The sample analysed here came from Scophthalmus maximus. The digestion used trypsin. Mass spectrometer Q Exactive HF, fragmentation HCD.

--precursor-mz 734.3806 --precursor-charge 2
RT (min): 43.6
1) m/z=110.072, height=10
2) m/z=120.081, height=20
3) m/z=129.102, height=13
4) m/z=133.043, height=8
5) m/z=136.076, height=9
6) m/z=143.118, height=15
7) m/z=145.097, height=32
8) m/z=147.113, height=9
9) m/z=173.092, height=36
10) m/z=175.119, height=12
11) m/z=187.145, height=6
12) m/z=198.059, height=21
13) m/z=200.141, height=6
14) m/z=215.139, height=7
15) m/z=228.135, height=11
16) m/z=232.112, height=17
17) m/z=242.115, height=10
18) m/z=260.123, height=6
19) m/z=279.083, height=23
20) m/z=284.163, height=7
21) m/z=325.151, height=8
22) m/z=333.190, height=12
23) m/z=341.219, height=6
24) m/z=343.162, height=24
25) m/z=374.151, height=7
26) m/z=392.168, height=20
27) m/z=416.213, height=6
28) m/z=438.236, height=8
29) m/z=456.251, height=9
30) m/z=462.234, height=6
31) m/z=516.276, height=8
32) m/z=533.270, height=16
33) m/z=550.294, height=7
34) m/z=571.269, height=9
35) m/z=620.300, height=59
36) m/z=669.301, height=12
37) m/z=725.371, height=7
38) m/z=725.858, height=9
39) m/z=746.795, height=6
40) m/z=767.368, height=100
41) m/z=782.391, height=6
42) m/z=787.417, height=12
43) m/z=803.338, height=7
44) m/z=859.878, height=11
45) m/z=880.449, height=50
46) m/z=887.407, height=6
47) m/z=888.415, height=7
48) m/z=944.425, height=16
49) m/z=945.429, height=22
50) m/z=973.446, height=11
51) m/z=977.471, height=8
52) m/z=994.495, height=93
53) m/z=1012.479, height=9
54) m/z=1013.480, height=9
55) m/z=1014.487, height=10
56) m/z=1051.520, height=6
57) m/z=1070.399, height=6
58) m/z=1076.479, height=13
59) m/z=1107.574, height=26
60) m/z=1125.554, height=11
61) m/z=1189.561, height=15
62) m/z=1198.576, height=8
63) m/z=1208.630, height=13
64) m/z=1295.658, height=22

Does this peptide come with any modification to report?
No, there is none to report.

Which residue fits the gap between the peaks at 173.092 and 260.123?
Peak-to-peak difference 87.031; matches serine (S), residue mass 87.032.

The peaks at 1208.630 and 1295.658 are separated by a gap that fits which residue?
The spacing of 87.028 matches serine (S), whose residue mass is 87.032.

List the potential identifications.
TASTLNLFSAETGR - 0.90

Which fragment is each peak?
y7+ 767.37
y9+ 994.50
y6+ 620.30
y8+ 880.45
b2+ 173.09
a2+ 145.10
y10+ 1107.57
b4-H2O+ 343.16
y12+ 1295.66
imm(F) 120.08
y5+ 533.27
y11+ 1208.63
y1+ 175.12
y3+ 333.19
internal LN 228.14
b3-H2O+ 242.12
parent-NH3++ 725.86
b6-NH3+ 571.27
b5-H2O+ 456.25
y9-NH3+ 977.47
internal TL 215.14
parent-H2O++ 725.37
b3+ 260.12
y4+ 462.23
internal TL-CO 187.15
internal LNL 341.22
internal LN-CO 200.14
internal STLN 416.21

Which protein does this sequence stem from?
ER membrane protein complex subunit 1 (emc1, A0A8D3AIJ1), residues 348 to 361; number of other genes with the same peptide: 1.

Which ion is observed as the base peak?
mz=767.368; ion=y7+; description=the last 7 residues (FSAETGR), charge 1+

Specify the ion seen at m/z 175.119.
Ion: y1+. m/z: 175.119. Corresponds to the last residue (R), charge 1+.

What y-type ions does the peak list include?
y1, y3, y4, y5, y6, y7, y8, y9, y10, y11 and y12.